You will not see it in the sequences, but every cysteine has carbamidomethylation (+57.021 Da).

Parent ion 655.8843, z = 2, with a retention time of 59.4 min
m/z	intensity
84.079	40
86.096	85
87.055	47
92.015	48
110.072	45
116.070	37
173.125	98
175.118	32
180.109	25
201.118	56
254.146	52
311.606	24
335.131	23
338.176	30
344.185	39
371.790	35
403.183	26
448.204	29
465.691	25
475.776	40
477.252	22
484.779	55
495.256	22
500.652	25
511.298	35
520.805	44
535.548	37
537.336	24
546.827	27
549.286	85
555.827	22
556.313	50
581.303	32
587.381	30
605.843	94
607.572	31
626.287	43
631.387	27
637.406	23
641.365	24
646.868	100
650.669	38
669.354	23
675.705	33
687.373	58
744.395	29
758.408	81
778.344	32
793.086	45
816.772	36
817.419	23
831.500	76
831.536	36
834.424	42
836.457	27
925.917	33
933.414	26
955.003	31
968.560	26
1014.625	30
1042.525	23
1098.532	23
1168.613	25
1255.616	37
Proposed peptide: SIAAHTVVLLMR - high, 99%
Modified residues: none | Molecular formula: C58H103N17O15S | Calculated monoisotopic mass: 1309.7540 Da | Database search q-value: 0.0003 | Observed mass: 1309.754 Da | Order not fixed by the main ion series: S1-I2, V8-M11
Assignments:
84.079	40	unknown
86.096	85	imm(L/I)
87.055	47	unknown
92.015	48	unknown
110.072	45	imm(H)
116.070	37	unknown
173.125	98	a2
175.118	32	y1
180.109	25	unknown
201.118	56	b2
254.146	52	b3-H2O
311.606	24	unknown
335.131	23	unknown
338.176	30	int HTV
344.185	39	unknown
371.790	35	unknown
403.183	26	unknown
448.204	29	unknown
465.691	25	unknown
475.776	40	y8-H2O++
477.252	22	unknown
484.779	55	y8++
495.256	22	unknown
500.652	25	unknown
511.298	35	y9-H2O++
520.805	44	unknown
535.548	37	unknown
537.336	24	unknown
546.827	27	y10-H2O++
549.286	85	unknown
555.827	22	y10++
556.313	50	unknown
581.303	32	b6
587.381	30	unknown
605.843	94	unknown
607.572	31	unknown
626.287	43	unknown
631.387	27	y5
637.406	23	unknown
641.365	24	unknown
646.868	100	precursor-H2O++
650.669	38	unknown
669.354	23	unknown
675.705	33	unknown
687.373	58	unknown
744.395	29	unknown
758.408	81	unknown
778.344	32	unknown
793.086	45	unknown
816.772	36	unknown
817.419	23	unknown
831.500	76	y7
831.536	36	unknown
834.424	42	unknown
836.457	27	unknown
925.917	33	unknown
933.414	26	unknown
955.003	31	unknown
968.560	26	y8
1014.625	30	unknown
1042.525	23	unknown
1098.532	23	unknown
1168.613	25	unknown
1255.616	37	unknown

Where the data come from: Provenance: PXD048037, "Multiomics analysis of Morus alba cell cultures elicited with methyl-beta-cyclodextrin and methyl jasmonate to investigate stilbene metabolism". Biological source: Morus alba. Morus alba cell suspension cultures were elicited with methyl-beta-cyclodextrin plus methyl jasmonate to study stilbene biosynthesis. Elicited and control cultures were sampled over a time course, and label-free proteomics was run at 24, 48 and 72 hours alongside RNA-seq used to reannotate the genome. Recorded for this sample: material: suspension culture cells; extract: total protein, phenol extraction, tryptic digest; time: 72 h. The protein sample was treated with trypsin for digestion. These are CID spectra acquired on 6550 iFunnel Q-TOF LC/MS.